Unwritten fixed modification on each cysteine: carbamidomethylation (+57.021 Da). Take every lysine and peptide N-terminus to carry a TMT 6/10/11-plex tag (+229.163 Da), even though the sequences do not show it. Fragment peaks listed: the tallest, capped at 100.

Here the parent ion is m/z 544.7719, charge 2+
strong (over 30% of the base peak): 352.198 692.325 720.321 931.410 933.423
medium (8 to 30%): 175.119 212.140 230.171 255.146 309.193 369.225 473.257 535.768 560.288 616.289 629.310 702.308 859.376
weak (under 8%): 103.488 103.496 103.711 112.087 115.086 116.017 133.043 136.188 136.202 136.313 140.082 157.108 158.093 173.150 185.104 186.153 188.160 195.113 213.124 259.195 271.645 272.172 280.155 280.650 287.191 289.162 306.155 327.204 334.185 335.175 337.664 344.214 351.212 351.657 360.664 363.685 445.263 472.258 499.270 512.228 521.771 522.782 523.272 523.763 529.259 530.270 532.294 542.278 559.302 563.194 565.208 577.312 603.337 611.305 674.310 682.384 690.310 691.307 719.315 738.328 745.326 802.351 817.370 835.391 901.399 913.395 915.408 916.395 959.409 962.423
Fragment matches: b_5 at 720.321, y_3-17 at 352.198, a_5 at 692.325, b_4 at 560.288, y_5 at 616.289, b_3 at 473.257, y_3 at 369.225, tag ion at 230.171, y_2-17 at 255.146, y_1 at 175.119, precursor-18^2+ at 535.768, b_5-18 at 702.308, imm(C(cam)) at 133.043, y_7 at 802.351, b_4-18 at 542.278, a_3 at 445.263, b_1 at 287.191, y_4 at 529.259, imm(R-17) at 112.087, b_6 at 817.370, b_2 at 344.214, a_4 at 532.294, y_2 at 272.172, y_1-18 at 157.108, y_3-18 at 351.212, y_4-17 at 512.228, a_1 at 259.195, y_6 at 745.326, y_1-17 at 158.093, internal PP at 195.113
Candidate sequences:
  GGESCPPR | 99%
Modifications: only the fixed ones
Error: +0.8 ppm
Cleavages seen: 7 of 7
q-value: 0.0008
Organism: Chlamydomonas reinhardtii
Neutral mass: 1087.529 Da

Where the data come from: The sample was prepared from Chlamydomonas reinhardtii. The sample: material: extracellular vesicles from culture medium. Digestion: trypsin. The instrument in this experiment was Orbitrap Fusion; ions were fragmented by HCD.